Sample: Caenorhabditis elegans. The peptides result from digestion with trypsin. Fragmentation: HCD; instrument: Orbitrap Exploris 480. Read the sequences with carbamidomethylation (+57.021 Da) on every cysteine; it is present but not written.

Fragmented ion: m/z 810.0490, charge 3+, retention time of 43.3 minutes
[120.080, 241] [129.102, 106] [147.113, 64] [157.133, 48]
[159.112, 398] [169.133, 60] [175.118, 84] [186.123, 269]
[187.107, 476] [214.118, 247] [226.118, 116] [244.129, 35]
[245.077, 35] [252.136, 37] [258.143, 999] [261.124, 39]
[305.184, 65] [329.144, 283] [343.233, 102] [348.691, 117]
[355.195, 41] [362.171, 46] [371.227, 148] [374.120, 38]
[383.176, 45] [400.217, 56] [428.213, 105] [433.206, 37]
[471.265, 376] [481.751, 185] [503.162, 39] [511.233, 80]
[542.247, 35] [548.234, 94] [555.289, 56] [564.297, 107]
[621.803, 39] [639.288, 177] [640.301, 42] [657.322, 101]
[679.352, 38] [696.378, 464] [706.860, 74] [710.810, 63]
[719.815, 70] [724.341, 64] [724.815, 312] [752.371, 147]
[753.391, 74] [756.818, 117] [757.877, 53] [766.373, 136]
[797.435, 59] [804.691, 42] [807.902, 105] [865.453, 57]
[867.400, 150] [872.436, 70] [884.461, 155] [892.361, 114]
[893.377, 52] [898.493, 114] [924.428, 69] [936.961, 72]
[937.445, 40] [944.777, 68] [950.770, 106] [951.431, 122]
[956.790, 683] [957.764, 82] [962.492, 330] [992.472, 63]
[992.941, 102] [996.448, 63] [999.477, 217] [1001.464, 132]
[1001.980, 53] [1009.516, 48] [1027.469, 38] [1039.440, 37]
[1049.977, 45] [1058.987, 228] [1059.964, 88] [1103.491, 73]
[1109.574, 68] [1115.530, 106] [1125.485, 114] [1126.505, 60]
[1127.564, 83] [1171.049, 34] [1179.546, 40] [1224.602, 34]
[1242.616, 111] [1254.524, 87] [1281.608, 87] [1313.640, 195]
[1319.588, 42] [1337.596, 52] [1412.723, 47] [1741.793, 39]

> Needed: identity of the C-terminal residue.
Lysine, symbol K.

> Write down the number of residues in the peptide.
Number of residues: 23.

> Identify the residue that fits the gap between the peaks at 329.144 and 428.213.
Spacing 99.069 -> valine (V), residue mass 99.068.

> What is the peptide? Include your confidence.
- NVDVPYTADTAGDFPVSM[Oxidation]QVSAK, 99%

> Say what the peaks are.
120.080 → Imm-F
129.102 → y1-H2O
147.113 → y1
186.123 → a2
214.118 → b2
258.143 → y5-NH3²⁺
305.184 → y3
329.144 → b3
362.171 → internal PYT
400.217 → a4
428.213 → b4
433.206 → internal PYTA
481.751 → y9²⁺
548.234 → internal PYTAD
555.289 → y10²⁺
679.352 → y6
766.373 → y7
865.453 → y8
898.493 → y9-CH4SO
962.492 → y9
992.472 → y19-NH3²⁺
1109.574 → y10
1224.602 → y11
1281.608 → y12
1319.588 → b13

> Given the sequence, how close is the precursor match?
That is an error of -0.5 ppm, since the calculated m/z is 810.0494.

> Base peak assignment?
You are looking at y5-NH3²⁺ at m/z 258.143, which corresponds to the last 5 residues (QVSAK), charge 2+ after loss of ammonia.